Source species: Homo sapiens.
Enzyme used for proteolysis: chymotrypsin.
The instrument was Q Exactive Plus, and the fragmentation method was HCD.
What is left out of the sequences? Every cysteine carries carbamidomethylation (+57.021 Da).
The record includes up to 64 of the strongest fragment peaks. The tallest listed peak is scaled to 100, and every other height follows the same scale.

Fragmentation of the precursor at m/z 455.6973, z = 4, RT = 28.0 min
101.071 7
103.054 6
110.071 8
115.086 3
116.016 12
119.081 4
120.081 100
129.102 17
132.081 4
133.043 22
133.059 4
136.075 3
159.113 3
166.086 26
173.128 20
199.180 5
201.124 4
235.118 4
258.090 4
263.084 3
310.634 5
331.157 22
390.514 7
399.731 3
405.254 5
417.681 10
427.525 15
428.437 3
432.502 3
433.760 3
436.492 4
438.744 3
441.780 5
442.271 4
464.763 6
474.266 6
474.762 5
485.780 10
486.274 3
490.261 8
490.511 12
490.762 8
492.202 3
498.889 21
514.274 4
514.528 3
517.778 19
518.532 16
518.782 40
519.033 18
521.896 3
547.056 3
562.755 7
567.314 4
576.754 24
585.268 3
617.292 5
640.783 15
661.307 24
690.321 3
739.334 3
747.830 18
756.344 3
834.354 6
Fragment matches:
166.086 y1 +F
661.307 b5
331.157 b5++
576.754 b9++
640.783 b10++ +Q
427.525 b10+++
690.321 b11++ +V
747.830 b12++ +D
498.889 b12+++
235.118 int PH
258.090 int PC
492.202 int PCPH
101.071 Q immonium
110.071 H immonium
120.081 F immonium
133.043 C(cam) immonium
Top candidate: TCKRDPCPHQVDCF
P(correct): 90%
Modifications: only the fixed ones; Chemical formula: C74H114N24O24S3; Precursor mass error: +0.1 ppm; Explained intensity: 48%; Backbone bonds with an ion: 6 of 13; Source protein: Gap junction alpha-1 protein (GJA1, P17302); Protein positions: 186-199; Organism: Homo sapiens; Precursor neutral mass: 1818.760 Da; Order taken from the database: T1-D5, P6-H9